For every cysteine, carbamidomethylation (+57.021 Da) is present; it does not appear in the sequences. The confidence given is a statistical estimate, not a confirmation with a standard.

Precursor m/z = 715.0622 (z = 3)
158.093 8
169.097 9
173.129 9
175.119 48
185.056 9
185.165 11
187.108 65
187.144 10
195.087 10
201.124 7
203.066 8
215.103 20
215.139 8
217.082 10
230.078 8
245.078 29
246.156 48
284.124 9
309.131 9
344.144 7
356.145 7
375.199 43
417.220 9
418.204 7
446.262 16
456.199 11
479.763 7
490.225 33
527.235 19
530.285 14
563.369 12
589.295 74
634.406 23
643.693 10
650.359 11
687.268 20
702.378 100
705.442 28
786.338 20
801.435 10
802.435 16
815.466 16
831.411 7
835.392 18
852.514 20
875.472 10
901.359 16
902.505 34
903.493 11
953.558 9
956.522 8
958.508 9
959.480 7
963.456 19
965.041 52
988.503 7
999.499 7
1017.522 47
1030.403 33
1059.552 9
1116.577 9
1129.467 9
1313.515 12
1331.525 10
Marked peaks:
ion	m/z
y1	175.119
y4	563.369
y5	634.406
y6	705.442
y7	852.514
y8	953.558
y18^2	965.041
y18^3	643.693
b2	215.103
y1-NH3	158.093
y18-NH3^2	956.522
a2	187.108
int PAD	284.124
int PADRPL	650.359
Best hit: DVPADRPLPAGTTFAAFLKR - 0.90
Mass error: +2.9 ppm; Intensity explained: 27%; Bonds covered: 7 of 19; Measured neutral mass: 2142.165 Da
Further peaks fit a co-eluting peptide: GHNFACVDEVDSILVDEAR, 3+, precursor 716.00. Ions: b2 195.087, y2 246.156, b3 309.131, y3 375.199, b4 456.199, y4 490.225, b5 527.235, y5 589.295, b6 687.268, y6 702.378, b7 786.338, y7 815.466, b8 901.359, y9 1017.522, b9 1030.403

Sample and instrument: The sample originates from Streptomyces peucetius subsp. caesius. Protease: trypsin. The instrument in this experiment was Q Exactive HF; ions were fragmented by HCD.